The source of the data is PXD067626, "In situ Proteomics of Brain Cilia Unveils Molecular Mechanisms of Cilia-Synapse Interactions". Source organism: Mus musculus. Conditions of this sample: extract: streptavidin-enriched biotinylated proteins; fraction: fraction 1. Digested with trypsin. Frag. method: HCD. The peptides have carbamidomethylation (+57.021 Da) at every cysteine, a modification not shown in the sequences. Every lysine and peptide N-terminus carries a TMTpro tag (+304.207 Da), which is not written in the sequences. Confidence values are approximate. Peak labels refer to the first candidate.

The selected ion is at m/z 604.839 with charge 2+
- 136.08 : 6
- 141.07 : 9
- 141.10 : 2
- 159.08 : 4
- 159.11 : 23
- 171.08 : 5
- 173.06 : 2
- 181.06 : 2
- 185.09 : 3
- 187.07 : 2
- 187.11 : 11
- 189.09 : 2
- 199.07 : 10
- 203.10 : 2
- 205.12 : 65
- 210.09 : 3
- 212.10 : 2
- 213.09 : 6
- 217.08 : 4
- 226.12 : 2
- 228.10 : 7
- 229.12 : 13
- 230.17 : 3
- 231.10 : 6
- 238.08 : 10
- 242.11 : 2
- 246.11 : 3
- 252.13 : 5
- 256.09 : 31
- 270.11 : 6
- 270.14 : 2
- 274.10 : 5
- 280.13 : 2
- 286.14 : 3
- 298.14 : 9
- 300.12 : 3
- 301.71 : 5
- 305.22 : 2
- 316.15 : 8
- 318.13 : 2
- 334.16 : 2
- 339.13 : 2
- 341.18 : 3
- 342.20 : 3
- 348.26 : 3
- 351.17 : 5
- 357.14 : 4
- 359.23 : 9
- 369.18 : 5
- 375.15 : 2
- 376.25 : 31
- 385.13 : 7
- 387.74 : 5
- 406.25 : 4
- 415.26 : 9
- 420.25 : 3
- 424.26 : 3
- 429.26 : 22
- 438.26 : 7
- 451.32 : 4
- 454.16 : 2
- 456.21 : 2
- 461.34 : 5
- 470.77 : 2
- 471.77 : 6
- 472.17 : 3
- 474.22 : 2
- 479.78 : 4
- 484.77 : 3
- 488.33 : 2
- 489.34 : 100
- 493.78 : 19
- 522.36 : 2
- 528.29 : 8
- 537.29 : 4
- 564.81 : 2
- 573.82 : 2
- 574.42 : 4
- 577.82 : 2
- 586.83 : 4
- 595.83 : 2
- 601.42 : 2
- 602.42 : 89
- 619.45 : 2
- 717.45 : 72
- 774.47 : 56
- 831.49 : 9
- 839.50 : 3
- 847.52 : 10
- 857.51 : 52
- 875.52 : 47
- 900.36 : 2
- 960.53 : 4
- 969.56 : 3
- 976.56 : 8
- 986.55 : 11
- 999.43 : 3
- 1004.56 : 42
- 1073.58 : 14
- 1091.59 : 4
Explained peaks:
141.07	int GT-18
159.08	int GT
173.06	int DG
187.11	y(2)-18
189.09	int ES-28
199.07	int ES-18
203.10	int TE-28
205.12	y(2)
213.09	int TE-18
217.08	int ES
229.12	int ID
231.10	int TE
256.09	int DGT-18
274.10	int DGT
286.14	int IDG
300.12	int TES-18
305.22	intact tag
316.15	y(3)-18
318.13	int TES
334.16	y(3)
342.20	int IID
348.26	a(1)
375.15	int GTES
376.25	b(1)
461.34	a(2)
474.22	y(5)-18
489.34	b(2)
574.42	a(3)
595.83	parent-18(2+)
602.42	b(3)
717.45	b(4)
774.47	b(5)
847.52	a(6)
857.51	b(6)-18
875.52	b(6)
976.56	a(7)
986.55	b(7)-18
1004.56	b(7)
1073.58	b(8)-18
1091.59	b(8)
Peptide: AIIDGTESV (almost certain, 99%)
Modifications: only the fixed ones; Monoisotopic mass: 1207.6621 Da; Explained intensity: 72%; Cleavages seen: 8 of 8; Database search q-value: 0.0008; Order taken from the database: none